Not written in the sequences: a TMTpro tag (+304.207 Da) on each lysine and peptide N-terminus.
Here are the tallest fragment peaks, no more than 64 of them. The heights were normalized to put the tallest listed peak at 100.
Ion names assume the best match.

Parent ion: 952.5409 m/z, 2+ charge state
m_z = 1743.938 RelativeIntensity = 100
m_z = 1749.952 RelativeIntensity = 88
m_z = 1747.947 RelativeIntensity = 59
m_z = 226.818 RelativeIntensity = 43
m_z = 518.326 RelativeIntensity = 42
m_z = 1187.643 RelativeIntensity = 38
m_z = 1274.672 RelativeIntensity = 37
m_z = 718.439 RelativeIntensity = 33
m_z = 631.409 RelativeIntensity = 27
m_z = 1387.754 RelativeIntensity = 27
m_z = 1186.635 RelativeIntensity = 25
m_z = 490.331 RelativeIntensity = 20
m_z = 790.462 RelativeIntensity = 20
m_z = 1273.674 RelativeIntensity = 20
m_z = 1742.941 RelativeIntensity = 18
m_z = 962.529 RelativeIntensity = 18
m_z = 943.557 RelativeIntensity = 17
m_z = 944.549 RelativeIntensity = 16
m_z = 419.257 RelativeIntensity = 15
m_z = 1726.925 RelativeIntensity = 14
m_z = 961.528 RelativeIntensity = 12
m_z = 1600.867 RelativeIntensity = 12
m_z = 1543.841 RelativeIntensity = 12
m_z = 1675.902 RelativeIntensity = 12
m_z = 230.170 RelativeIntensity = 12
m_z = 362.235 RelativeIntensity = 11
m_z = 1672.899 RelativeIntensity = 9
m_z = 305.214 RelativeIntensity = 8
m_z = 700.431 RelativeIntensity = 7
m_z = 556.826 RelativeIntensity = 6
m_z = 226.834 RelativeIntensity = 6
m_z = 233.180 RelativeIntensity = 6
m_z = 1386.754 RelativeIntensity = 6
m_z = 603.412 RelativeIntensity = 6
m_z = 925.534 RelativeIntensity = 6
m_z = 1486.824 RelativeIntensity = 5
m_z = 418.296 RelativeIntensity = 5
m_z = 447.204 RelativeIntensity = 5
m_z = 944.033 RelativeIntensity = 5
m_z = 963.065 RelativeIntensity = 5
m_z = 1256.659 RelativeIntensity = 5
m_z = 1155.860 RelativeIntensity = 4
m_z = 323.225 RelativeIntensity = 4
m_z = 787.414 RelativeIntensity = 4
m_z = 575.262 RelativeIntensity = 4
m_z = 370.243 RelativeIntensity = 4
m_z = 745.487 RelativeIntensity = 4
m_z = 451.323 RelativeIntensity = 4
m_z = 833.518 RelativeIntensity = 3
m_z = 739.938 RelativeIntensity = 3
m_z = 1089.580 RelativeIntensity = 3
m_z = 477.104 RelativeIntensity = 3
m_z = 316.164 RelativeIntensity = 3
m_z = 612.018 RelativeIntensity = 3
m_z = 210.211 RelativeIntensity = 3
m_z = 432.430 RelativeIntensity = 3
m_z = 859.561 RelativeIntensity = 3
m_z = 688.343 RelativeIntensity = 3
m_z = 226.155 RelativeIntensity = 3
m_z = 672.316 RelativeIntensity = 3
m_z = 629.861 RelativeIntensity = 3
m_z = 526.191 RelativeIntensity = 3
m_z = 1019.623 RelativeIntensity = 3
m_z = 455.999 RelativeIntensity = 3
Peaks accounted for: 305.21 tag ion | 316.16 internal-PAF | 362.24 b1 | 370.24 y3-NH3 | 419.26 b2 | 447.20 internal-PAFM | 490.33 a3 | 518.33 b3 | 575.26 internal-PAFMQ | 603.41 a4 | 631.41 b4 | 672.32 internal-PQPAFM | 688.34 internal-PAFMQL | 700.43 b5-H2O | 718.44 b5 | 925.53 b7-H2O | 943.56 b7 | 944.03 parent-NH3²⁺ | 961.53 y8 | 1089.58 y9 | 1186.64 y10 | 1273.67 y11 | 1386.75 y12
First choice: GGVISPQPAFMQLVR [0.99]
PTMs: only the fixed ones | Precursor error: -0.1 ppm | Backbone bonds with an ion: 7 of 14 | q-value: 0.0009 | Residues the ladder does not order: P8-R15

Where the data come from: The sample was digested using trypsin. Instrument: Orbitrap Fusion Lumos.